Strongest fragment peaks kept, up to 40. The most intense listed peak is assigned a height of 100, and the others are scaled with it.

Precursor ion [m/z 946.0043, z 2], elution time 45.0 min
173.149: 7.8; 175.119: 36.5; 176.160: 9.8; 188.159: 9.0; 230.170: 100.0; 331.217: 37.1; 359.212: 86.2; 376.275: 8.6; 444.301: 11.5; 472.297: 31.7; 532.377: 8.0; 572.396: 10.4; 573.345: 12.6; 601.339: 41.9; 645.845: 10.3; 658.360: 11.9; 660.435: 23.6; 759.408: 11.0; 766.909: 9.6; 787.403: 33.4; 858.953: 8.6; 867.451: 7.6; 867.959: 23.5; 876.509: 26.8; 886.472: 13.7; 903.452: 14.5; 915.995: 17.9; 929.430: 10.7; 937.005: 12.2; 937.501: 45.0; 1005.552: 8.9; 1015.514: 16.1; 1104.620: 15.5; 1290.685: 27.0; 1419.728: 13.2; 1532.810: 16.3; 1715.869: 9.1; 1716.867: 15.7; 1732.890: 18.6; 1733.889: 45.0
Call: [TMT6plex]-ELEGEVESEQK[TMT6plex]R
Posterior probability: 99%
Other contenders: n/a
Modifications: a TMT 6/10/11-plex tag on the N-terminus and a TMT 6/10/11-plex tag on K11
Elemental formula: C74[13C]8H137N19[15N]2O29
Precursor mass error: -8.4 ppm
Bond coverage: 10 of 11
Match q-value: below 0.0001
Residues whose order the peaks leave open: S8-E9
Labelled peaks: 175.12 (y1), 532.38 (y2), 660.44 (y3), 876.51 (y5), 1005.55 (y6), 1104.62 (y7), 1290.69 (y9), 645.85 (y9 2+), 1419.73 (y10), 1532.81 (y11), 766.91 (y11 2+), 359.21 (b1), 472.30 (b2), 601.34 (b3), 658.36 (b4), 787.40 (b5), 886.47 (b6), 1015.51 (b7), 858.95 (b11 2+), 331.22 (a1), 444.30 (a2), 573.35 (a3), 759.41 (a5), 937.01 (parent-H2O 2+), 937.50 (parent-NH3 2+), 230.17 (tag ion)

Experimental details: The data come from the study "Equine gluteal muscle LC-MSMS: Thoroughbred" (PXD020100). Sample origin: Equus caballus. Sample details: strain: Thoroughbred; material: gluteus medius muscle; mixed groups: 5 RER-susceptible and 5 control horses in one TMT11 multiplex. Proteins were proteolysed with trypsin. Spectra from Q Exactive HF.